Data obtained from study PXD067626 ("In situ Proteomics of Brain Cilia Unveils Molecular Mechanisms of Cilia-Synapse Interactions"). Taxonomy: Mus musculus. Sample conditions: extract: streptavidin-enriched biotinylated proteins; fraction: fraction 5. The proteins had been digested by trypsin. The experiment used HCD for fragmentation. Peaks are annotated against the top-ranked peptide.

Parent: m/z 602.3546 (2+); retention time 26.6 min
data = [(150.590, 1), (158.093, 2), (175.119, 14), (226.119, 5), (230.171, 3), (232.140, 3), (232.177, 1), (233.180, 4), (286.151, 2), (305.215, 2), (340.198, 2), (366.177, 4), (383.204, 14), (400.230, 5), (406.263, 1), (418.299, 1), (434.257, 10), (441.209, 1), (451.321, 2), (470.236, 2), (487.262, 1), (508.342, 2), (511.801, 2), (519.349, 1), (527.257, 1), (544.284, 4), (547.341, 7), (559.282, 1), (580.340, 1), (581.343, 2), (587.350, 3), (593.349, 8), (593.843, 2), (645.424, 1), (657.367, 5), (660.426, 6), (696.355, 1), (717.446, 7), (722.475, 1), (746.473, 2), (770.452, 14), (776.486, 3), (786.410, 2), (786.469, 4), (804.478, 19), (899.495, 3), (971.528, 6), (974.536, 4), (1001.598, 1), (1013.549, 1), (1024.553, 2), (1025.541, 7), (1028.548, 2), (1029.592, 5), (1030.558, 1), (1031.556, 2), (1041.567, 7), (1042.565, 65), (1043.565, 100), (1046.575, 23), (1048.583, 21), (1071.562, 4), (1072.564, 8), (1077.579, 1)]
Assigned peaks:
  158.093 y1-17
  175.119 y1
  286.151 y2-17
  305.215 intact tag
  383.204 y3-17
  400.230 y3
  406.263 a1
  434.257 b1
  470.236 y4-17
  487.262 y4
  519.349 a2
  527.257 y5-17
  544.284 y5
  547.341 b2
  593.349 prec-18^2+
  593.843 prec-17^2+
  657.367 y6
  660.426 b3
  717.446 b4
  770.452 y7
  776.486 a5
  786.469 b5-18
  804.478 b5
  1001.598 a7
  1029.592 b7
Likeliest peptide: [+304.2071]-EILGSPQR
Confidence: near certain
Modified residues: a TMTpro tag on the N-terminus
Theoretical neutral mass: 1202.6944 Da
Precursor error: +0.2 ppm
Intensity explained: 31%
Backbone bonds with an ion: 6 of 7
Source protein: Brefeldin A-inhibited guanine nucleotide-exchange protein 3 (Arfgef3, Q3UGY8)
Organism: Mus musculus
Precursor neutral mass: 1202.695 Da